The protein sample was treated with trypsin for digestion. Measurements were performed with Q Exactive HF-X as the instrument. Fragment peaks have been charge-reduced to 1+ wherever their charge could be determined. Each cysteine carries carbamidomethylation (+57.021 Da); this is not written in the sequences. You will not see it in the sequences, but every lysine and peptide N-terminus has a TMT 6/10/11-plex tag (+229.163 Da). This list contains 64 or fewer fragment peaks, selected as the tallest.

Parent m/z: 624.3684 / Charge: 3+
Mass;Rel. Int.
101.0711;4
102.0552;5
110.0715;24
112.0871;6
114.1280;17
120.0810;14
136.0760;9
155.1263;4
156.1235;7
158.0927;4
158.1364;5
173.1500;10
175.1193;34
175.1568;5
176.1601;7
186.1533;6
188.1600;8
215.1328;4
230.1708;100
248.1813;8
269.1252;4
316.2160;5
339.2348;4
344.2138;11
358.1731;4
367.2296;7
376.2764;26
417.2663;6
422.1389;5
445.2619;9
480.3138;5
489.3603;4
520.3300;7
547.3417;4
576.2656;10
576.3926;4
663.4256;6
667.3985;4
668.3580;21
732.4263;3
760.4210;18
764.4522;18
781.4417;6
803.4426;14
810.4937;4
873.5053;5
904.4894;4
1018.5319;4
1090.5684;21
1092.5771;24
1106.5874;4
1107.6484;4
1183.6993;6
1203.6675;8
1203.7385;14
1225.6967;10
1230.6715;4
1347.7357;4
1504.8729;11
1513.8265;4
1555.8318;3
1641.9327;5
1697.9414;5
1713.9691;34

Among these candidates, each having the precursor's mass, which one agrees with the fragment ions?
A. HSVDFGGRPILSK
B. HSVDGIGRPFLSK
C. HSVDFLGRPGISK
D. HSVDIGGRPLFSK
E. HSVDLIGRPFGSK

Result: E, HSVDLIGRPFGSK.

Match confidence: firm
Fragment assignments: 110.07 [imm H]; 112.09 [imm R-NH3]; 120.08 [imm F]; 230.17 [tag ion]; 339.23 [a1]; 367.23 [b1]; 376.28 [y1]; 520.33 [y3]; 667.40 [y4]; 668.36 [b4]; 764.45 [y5]; 781.44 [b5]; 1107.65 [b8]; 1203.74 [y9]; 1504.87 [y12]